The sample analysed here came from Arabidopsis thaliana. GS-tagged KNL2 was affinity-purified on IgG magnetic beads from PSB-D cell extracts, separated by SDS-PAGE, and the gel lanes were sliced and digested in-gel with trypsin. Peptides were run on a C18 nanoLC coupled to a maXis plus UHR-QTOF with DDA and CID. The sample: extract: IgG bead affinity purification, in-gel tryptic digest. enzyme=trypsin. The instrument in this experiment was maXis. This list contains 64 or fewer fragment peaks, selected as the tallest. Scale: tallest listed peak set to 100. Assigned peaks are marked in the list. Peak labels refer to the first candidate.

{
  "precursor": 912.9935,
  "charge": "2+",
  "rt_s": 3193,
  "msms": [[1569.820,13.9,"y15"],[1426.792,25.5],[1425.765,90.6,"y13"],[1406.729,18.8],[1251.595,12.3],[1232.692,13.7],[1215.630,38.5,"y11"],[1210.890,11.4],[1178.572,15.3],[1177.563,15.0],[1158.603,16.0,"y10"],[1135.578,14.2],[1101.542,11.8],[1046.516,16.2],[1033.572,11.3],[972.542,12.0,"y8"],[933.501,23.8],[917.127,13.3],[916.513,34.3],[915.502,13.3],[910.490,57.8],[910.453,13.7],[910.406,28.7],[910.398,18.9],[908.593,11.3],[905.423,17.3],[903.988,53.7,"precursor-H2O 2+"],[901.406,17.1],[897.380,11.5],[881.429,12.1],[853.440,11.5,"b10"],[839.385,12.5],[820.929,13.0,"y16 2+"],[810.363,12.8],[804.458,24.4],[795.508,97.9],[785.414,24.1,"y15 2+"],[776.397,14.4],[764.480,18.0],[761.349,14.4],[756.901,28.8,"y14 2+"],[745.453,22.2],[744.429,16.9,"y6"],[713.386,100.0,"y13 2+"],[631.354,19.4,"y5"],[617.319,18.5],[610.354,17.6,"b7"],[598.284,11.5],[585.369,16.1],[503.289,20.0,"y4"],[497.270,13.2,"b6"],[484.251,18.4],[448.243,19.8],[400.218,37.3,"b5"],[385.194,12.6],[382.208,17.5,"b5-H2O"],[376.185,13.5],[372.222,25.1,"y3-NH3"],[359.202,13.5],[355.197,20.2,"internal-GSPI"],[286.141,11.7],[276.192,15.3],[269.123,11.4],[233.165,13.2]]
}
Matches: {"ALAGSPIGGEDILQNTIR": 0.99}
Monoisotopic mass: 1823.9741 Da
Explained intensity: 42%
Bond coverage: 11 of 17